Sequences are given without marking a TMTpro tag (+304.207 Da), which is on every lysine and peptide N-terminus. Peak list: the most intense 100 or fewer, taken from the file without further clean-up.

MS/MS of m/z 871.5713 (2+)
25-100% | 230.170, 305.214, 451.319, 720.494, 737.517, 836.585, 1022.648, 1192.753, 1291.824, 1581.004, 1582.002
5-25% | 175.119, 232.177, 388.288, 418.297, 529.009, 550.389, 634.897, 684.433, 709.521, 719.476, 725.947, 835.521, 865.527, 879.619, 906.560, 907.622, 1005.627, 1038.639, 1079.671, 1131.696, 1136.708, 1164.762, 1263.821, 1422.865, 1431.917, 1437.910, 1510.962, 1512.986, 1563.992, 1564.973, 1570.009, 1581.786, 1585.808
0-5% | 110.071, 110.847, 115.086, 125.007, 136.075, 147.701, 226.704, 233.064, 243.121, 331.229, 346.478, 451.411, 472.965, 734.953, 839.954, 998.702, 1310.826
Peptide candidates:
1. KVADGLVK, probability 0.99
Modified residues: only the fixed ones | Formula: C61[13C]21H143N13[15N]6O20 | Monoisotopic mass: 1741.1283 Da | Precursor error: -0.2 ppm | Intensity explained: 59% | Protein match: Dynactin subunit 3 (Dctn3, Q9Z0Y1) | Position in protein: 32-39 | Residues whose order the peaks leave open: none
Peaks accounted for: 1022.648 (b4), 451.319 (y1), 737.517 (b1), 720.494 (y4), 1192.753 (b6), 1291.824 (b7), 305.214 (intact tag), 836.585 (b2), 550.389 (y2), 1005.627 (y7), 1079.671 (b5), 906.560 (y6), 907.622 (b3), 709.521 (a1), 835.521 (y5), 1164.762 (a6), 1263.821 (a7), 879.619 (a3)

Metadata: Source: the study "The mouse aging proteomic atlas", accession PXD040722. The sample under study is from Mus musculus. Conditions of this sample: strain: C57BL/6J; genotype: wild type; mixed in run: ages 6, 15, 24 and 30 months. Proteins were subjected to digestion with trypsin. What were the spectra measured on? Orbitrap Fusion Lumos.